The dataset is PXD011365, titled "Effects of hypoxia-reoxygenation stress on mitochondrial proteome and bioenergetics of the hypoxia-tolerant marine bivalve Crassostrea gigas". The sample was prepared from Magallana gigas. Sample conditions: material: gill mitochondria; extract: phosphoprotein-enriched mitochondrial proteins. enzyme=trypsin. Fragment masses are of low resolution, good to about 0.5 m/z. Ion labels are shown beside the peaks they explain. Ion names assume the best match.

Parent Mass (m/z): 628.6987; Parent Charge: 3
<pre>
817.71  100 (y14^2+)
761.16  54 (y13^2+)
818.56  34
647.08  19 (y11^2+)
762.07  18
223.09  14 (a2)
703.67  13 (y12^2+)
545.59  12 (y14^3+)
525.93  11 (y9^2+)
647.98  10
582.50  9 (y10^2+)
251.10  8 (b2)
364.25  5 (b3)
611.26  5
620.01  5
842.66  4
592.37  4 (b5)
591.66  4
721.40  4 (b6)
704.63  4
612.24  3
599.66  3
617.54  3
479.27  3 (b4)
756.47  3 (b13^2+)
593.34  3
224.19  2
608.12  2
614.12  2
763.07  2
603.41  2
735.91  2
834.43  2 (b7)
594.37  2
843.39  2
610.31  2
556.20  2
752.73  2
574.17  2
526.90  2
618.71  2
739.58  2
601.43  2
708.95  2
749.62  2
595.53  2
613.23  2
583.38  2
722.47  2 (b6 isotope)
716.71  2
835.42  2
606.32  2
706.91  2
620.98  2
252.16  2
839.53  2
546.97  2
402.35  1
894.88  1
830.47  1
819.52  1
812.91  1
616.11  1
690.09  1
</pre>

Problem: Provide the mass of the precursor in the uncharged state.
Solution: Result 1883.074 Da; calc: (m/z − 1.00728) × 3.

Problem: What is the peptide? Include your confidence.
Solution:
1. SYIDLEIPDRLVPLIK [98%]